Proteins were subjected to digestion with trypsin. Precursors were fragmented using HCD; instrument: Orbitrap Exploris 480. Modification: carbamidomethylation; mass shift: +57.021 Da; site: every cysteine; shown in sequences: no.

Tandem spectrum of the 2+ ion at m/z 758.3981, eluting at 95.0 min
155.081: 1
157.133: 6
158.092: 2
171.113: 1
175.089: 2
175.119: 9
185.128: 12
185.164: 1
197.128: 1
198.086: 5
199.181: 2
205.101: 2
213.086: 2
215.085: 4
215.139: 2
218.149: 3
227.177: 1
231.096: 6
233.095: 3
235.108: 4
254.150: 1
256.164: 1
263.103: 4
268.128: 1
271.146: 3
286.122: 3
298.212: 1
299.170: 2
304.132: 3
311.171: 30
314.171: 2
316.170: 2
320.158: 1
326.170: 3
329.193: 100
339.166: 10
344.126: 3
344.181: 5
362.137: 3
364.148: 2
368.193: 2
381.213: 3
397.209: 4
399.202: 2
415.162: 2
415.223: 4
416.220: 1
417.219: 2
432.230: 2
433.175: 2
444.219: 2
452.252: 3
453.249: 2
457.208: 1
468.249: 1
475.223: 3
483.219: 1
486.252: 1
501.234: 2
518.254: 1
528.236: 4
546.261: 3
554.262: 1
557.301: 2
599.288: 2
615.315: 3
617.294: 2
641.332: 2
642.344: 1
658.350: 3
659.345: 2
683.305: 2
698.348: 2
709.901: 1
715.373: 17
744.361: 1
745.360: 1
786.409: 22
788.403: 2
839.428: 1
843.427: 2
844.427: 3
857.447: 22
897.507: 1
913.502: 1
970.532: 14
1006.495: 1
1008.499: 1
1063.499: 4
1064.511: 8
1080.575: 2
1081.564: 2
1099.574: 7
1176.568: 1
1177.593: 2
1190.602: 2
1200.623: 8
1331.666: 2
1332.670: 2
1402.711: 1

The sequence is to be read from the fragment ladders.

The precursor ion (m/z 758.3981, charge 2+) has a neutral mass of 1514.782 Da.

y ladder, starting at 19.018 for water plus a proton, read from the C-terminus:
y1 175.119: +156.101 = R
y3 329.193: +154.074 = a gap that may be G + P (this step gives no order)
y4 444.219: +115.026 = D
y5 557.301: +113.082 = L/I
y6 658.350: +101.049 = T
y7 715.373: +57.023 = G
y8 786.409: +71.036 = A
y9 857.447: +71.038 = A
y10 970.532: +113.085 = L/I
y11 1099.574: +129.042 = E
y12 1200.623: +101.049 = T
y13 1331.666: +131.043 = M
y14 1402.711: +71.045 = A
Remainder from the last y ion to MH+: 113.08 = L/I

From the N-terminus, the b series, with one proton (1.007) as its origin:
b2 185.128: +184.121 = a gap that may be A + L/I (this step gives no order)
b3 316.170: +131.042 = M
b4 417.219: +101.049 = T
b5 546.261: +129.042 = E
b6 659.345: +113.084 = L/I

Combined: LAMTELAAGTLD<gap 154.074>R. These steps give only the mass of each gap. Each L may be isoleucine.

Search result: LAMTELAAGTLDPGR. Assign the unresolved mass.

PG accounts for the 154.074 gap (calc. 154.074).
Its calculated mass is 1514.776 Da, and the precursor gives 1514.782.

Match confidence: high, 99%
Interpreted peaks: int PG (155.08), a2 (157.13), y1-NH3 (158.09), y1 (175.12), b2 (185.13), int TL-H2O (197.13), int MT-CO (205.10), int DP (213.09), int MT-H2O (215.09), int TL (215.14), int TE (231.10), int MT (233.10), int LAA (256.16), int AMT-H2O (286.12), int AMT (304.13), int ELA (314.17), b3 (316.17), int LDP (326.17), y3 (329.19), int MTE-H2O (344.13), int TEL (344.18), int MTE (362.14), b4-H2O (399.20), b4 (417.22), int AMTE (433.18), y4 (444.22), int MTEL (475.22), b5 (546.26), y5 (557.30), b6-H2O (641.33), y6 (658.35), b6 (659.35), y7-NH3 (698.35), y7 (715.37), y8 (786.41), y9-H2O (839.43), y9 (857.45), y10 (970.53), y11-H2O (1081.56), y11 (1099.57), y12 (1200.62), y13 (1331.67), y13 isotope (1332.67), y14 (1402.71)